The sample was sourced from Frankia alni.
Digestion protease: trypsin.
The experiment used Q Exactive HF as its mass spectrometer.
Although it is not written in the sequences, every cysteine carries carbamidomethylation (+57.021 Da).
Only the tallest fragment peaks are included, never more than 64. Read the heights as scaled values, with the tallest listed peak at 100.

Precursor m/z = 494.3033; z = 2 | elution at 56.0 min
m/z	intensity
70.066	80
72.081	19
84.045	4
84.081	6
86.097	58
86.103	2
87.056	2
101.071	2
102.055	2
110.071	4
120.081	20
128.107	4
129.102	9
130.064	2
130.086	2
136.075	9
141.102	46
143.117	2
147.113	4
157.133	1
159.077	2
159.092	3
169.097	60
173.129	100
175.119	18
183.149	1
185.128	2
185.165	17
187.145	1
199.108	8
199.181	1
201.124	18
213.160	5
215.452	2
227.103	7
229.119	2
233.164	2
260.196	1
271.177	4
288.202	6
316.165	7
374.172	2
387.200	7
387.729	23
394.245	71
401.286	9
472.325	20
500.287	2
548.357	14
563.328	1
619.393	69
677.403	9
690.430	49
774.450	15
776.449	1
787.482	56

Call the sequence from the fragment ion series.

The neutral mass calculated from the precursor m/z 494.3033 and charge 2+ is 986.592 Da.

y series, read from the C-terminus, beginning at water plus a proton (19.018):
y1 175.119: +156.101 = R
y2 288.202: +113.083 = L/I
y3 401.286: +113.084 = L/I
y4 472.325: +71.039 = A
y5 619.393: +147.068 = F
y6 690.430: +71.037 = A
y7 787.482: +97.052 = P
Subtracting the last y ion from MH+: 200.12 = a mass that would fit L/I + S, or T + V

What the steps support is [200.12]PAFALLR; they leave the rest open. I and L are not distinguished.

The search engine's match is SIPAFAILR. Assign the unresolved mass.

The gap of 200.12 is SI, calculated 200.116.
Total: 986.591 Da calculated, 986.592 Da from the precursor.

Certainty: 0.99
Ion assignments: 70.066 immonium P, 86.097 immonium L/I, 120.081 immonium F, 141.102 internal PA-CO, 157.133 internal AI-CO, 169.097 internal PA, 173.129 a2, 175.119 y1, 185.128 internal AI, 201.124 b2, 271.177 y2-NH3, 288.202 y2, 316.165 internal PAF, 387.200 internal PAFA, 394.245 y7(2+), 401.286 y3, 472.325 y4, 500.287 internal PAFAI, 619.393 y5, 690.430 y6, 787.482 y7